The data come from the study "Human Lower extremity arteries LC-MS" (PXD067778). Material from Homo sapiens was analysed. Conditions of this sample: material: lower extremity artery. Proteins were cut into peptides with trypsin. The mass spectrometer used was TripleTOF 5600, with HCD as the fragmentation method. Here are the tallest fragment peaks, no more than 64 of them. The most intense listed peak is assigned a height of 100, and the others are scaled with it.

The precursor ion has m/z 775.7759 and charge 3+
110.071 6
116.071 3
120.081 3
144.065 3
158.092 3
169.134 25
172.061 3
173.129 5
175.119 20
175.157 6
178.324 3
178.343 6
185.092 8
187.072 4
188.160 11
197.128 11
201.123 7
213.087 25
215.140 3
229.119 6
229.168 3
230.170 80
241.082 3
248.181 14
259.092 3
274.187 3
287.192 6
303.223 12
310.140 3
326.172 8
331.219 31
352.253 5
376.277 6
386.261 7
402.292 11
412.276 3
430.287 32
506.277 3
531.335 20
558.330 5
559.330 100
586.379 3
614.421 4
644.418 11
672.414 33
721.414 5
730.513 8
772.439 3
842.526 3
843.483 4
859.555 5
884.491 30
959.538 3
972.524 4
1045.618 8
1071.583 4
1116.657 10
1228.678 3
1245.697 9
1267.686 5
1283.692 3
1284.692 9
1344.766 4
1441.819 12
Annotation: y1 +R (175.12) | y2 +V (274.19) | y4 +VK[TMT6plex] (730.51) | y5 +E (859.56) | y7 +GE (1045.62) | y8 +A (1116.66) | y9 +E (1245.70) | y10 +V (1344.77) | y11 +P (1441.82) | y11(2+) (721.41) | b1 +[TMT6plex]-T (331.22) | b2 +V (430.29) | b3 +E (559.33) | b4 +I (672.41) | b6 +PD (884.49) | y1-NH3 (158.09) | y3-NH3 (614.42) | y5-NH3 (842.53) | y9-NH3 (1228.68) | b2-H2O (412.28) | a1 (303.22) | a2 (402.29) | a3 (531.34) | a4 (644.42) | int PV-CO (169.13) | int PD-CO (185.09) | int GE (187.07) | int PV (197.13) | int VE-CO (201.12) | int PD (213.09) | int VE (229.12) | int EE-H2O (241.08) | int EE (259.09) | int PDP (310.14) | int IPD (326.17) | int EVK[TMT6plex] (586.38) | whole tag (230.17)
Candidates:
1) [TMT6plex]-TVEIPDPVEAGEEVK[TMT6plex]VR (confidence 99%)
Formula: C97[13C]8H175N23[15N]2O33; Calculated monoisotopic mass: 2324.2993 Da; Precursor mass error: +2.8 ppm; Share of listed intensity explained: 81%; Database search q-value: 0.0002; From protein: Protein-glutamine gamma-glutamyltransferase 2 (TGM2, P21980); Organism: Homo sapiens; Neutral mass: 2324.306 Da; Order taken from the database: P5-D6, G11-E12, V14-K15